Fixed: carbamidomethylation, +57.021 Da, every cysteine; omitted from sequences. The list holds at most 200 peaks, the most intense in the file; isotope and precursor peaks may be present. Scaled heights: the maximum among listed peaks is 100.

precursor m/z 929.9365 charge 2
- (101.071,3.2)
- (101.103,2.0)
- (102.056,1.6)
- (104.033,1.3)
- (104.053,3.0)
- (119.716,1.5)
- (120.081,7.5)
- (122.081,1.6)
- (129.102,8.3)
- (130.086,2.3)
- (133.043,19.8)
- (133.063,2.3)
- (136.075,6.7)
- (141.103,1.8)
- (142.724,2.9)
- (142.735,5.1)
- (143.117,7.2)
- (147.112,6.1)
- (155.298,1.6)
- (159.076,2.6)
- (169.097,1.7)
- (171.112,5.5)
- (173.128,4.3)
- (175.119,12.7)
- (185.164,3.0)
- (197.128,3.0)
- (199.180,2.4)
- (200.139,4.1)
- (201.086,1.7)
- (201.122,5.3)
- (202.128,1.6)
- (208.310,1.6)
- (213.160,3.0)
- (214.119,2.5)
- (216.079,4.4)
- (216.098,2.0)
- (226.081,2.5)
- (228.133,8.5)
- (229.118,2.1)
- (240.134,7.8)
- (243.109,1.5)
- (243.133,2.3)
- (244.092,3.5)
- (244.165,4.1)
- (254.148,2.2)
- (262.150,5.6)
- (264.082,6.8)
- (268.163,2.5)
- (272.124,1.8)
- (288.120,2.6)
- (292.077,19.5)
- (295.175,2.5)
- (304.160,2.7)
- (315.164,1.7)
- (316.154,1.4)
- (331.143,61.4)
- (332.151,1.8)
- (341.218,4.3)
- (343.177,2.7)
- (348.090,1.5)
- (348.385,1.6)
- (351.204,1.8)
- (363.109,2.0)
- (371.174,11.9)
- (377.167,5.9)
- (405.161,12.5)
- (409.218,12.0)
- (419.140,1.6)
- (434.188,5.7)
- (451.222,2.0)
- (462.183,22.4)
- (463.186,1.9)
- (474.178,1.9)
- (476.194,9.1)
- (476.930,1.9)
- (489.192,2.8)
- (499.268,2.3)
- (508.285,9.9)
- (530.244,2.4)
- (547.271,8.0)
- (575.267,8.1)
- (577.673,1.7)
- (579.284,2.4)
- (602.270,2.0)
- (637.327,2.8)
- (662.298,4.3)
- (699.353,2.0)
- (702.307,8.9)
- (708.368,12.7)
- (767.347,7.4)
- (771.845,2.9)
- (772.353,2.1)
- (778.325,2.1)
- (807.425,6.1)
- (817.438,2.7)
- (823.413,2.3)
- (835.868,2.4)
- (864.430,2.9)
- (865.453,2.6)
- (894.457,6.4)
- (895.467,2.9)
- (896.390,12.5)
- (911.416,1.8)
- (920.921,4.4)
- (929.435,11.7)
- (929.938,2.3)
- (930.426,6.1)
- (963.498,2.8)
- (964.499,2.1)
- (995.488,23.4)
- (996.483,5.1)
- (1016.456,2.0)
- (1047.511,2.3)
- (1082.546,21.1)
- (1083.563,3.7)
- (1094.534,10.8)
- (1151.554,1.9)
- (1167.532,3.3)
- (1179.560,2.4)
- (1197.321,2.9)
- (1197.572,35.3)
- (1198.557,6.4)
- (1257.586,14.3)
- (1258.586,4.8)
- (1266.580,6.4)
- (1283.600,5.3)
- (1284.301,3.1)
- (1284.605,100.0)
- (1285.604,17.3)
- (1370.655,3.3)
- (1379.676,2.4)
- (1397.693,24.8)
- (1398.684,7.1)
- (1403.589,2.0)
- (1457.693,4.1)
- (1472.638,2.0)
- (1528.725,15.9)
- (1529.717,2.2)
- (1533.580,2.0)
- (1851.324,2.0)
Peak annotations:
175.119 y1
304.160 y2
451.222 y3
579.284 y4
767.347 y6
896.390 y7
1094.534 y9
1257.586 y10
1370.655 y11
1457.693 y12
159.076 b2
288.120 b3
489.192 b5
602.270 b6
920.921 precursor-H2O 2+
101.071 Q immonium
102.056 E immonium
104.053 M immonium
120.081 F immonium
136.075 Y immonium
1258.586 y10 isotope
Top hit: SAENSLYVVEGMQFER 0.90
Theoretical neutral mass: 1857.8567 Da; Precursor mass error: +0.9 ppm; Share of listed intensity explained: 13%; Precursor neutral mass: 1857.858 Da; Order taken from the database: S1-A2, G11-M12

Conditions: Sample organism: Marchantia polymorpha. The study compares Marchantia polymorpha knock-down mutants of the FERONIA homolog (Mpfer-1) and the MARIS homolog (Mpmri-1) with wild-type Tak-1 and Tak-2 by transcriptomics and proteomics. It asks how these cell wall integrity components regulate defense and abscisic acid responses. Proteins were subjected to digestion with trypsin. Setup: Q Exactive Plus, HCD.